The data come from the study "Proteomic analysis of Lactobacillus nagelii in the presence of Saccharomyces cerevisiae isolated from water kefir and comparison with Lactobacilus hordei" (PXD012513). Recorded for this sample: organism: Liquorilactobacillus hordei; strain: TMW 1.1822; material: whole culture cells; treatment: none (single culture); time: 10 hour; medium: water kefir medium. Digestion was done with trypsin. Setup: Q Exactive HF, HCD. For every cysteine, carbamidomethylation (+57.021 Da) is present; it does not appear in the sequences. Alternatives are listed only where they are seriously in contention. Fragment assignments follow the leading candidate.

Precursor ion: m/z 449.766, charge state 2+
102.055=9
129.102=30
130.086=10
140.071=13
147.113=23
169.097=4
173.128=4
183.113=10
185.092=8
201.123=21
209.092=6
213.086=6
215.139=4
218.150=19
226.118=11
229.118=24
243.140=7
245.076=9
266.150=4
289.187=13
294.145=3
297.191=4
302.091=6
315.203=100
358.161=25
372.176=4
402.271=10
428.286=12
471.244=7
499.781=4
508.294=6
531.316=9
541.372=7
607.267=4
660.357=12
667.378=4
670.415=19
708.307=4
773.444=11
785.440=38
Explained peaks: 315.203 = y3, 785.440 = y7, 129.102 = y1-H2O, 358.161 = b3, 229.118 = b2, 147.113 = y1, 201.123 = a2, 218.150 = y2, 670.415 = y6, 428.286 = y4, 130.086 = y1-NH3, 102.055 = imm(E), 245.076 = DE internal, 471.244 = b4, 541.372 = y5, 297.191 = y3-H2O, 169.097 = PA internal
Top candidate: IDELIPAK, 0.99
Elemental formula: C41H71N9O13 | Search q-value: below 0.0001 | Neutral mass: 897.517 Da | Residues whose order the peaks leave open: none